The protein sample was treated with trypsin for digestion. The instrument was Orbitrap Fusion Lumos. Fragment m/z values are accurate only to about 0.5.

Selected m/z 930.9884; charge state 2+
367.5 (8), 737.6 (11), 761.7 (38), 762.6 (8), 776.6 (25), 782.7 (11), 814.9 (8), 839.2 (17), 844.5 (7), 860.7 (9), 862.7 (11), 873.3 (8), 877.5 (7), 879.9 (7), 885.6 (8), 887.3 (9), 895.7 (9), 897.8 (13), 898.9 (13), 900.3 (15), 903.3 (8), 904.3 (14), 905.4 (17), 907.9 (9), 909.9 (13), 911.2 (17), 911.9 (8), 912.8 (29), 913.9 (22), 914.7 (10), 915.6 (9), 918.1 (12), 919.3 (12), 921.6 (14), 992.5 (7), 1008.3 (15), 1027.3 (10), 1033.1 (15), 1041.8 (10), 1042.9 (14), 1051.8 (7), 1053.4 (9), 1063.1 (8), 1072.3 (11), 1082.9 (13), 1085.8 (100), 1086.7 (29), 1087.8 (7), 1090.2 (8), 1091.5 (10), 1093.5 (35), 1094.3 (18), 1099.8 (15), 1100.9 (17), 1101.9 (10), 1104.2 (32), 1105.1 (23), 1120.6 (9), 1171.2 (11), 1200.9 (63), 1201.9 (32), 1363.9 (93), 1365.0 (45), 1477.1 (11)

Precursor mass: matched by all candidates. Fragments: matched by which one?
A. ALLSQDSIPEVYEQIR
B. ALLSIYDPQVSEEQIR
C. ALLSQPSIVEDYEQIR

Option B, ALLSIYDPQVSEEQIR. Looking at matched b and y ions, we get 5 for A, 12 for B and 6 for C.

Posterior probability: 0.99
Assigned peaks: 761.7 is y6+ | 860.7 is y7+ | 1085.8 is y9+ | 1200.9 is y10+ | 1363.9 is y11+ | 1477.1 is y12+ | 782.7 is y13++ | 839.2 is y14++ | 895.7 is y15++ | 776.6 is b7+ | 1100.9 is b10+ | 367.5 is b4-H2O+ | 1082.9 is b10-H2O+ | 762.6 is y6+ isotope | 1086.7 is y9+ isotope | 1101.9 is b10+ isotope | 1201.9 is y10+ isotope | 1365.0 is y11+ isotope